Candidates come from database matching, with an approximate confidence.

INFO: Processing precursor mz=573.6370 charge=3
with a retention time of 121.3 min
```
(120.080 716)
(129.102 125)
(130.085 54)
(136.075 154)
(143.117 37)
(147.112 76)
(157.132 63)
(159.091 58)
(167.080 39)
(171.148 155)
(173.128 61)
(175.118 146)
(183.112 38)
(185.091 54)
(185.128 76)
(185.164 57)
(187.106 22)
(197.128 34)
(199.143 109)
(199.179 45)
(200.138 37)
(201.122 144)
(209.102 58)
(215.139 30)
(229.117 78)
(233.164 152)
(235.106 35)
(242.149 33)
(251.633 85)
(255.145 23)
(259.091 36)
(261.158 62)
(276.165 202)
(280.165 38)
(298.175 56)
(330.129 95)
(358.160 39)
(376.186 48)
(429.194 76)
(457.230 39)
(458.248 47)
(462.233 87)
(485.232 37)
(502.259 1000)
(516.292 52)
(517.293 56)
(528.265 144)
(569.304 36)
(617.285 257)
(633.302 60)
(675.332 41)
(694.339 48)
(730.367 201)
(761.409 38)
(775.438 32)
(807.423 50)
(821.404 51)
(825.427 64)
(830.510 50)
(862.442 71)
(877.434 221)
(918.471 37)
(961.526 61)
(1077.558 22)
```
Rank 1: LAEDVVTFQTLPTQ(+0.98)R (50%); or other (50%)
Precursor neutral mass: 1717.889 Da
Peaks accounted for: Imm-F (120.080); a2 (157.132); y1 (175.118); b2 (185.128); y4^2 (251.633); b4 (429.194); y4-NH3 (485.232); y4 (502.259); b5 (528.265)

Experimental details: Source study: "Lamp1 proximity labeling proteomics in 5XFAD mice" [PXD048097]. Species of origin: Mus musculus. Sample details: treatment: proximity labeling with Lamp1 bait. Proteolysis was carried out with trypsin. Acquisition details: instrument Q Exactive, fragmentation HCD.